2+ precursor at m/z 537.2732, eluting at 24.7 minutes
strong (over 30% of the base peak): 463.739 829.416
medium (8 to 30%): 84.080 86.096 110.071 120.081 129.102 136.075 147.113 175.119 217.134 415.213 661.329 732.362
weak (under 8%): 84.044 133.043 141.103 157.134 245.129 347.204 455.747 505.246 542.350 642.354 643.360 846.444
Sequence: FPPAAQDTAR
Match confidence: 99%
Other possibilities: -
Modified residues: none
Calculated mass: 1072.5302 Da
Mass error: +1.6 ppm
Source protein: Anonymous antigen-1, putative (TGME49_312630, S8ERI9)
Location: 1780-1789
Species: Toxoplasma gondii
Observed mass: 1072.532 Da
Stretches of unproven order: A5-D7, T8-A9
Annotation: 84.044 (immonium Q-NH3); 120.081 (immonium F); 175.119 (y1); 217.134 (a2); 245.129 (b2); 347.204 (y3); 415.213 (y8²⁺); 463.739 (y9²⁺); 661.329 (y6); 732.362 (y7); 829.416 (y8)

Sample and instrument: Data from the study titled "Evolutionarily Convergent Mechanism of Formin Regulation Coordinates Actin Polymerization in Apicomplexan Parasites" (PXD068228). The sample was obtained from Toxoplasma gondii ME49. Sample details: strain: ME49; extract: in-gel tryptic digest. Peptides were produced with trypsin as the protease. The peptides were measured on Orbitrap Eclipse.